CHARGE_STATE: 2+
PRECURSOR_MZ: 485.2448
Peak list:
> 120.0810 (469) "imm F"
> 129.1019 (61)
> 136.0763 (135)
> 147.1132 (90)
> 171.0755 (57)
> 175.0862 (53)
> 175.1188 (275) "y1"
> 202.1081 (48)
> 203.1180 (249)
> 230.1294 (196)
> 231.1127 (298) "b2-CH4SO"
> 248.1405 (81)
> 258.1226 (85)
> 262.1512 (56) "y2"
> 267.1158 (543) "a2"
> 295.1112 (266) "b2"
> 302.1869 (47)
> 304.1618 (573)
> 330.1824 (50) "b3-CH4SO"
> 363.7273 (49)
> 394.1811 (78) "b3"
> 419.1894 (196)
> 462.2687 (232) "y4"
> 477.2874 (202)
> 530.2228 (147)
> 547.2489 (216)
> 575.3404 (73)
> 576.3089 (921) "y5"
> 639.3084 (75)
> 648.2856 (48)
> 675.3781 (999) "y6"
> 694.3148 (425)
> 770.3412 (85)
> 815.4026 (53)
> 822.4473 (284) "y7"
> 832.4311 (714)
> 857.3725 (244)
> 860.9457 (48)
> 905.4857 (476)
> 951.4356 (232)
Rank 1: M[+15.9949]FVNSLSR
Estimated confidence: secure, 99%
PTMs: oxidation on M1; Formula: C41H68N12O13S; Calculated monoisotopic mass: 968.4750 Da; Mass error: +0.1 ppm; Matched intensity: 47%; Observed mass: 968.475 Da; Order not fixed by the main ion series: S5-L6

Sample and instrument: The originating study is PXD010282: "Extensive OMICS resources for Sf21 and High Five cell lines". Organisms in this study: Spodoptera frugiperda and Trichoplusia ni. Conditions of this sample: strain: High Five; material: cells; extract: tryptic peptides, high pH reversed-phase prefractionated; method: MaxQuant Andromeda peak list, HCD FTMS. The sample was digested using trypsin. The peak lists were processed by MaxQuant, which moves fragments of known charge to their 1+ m/z.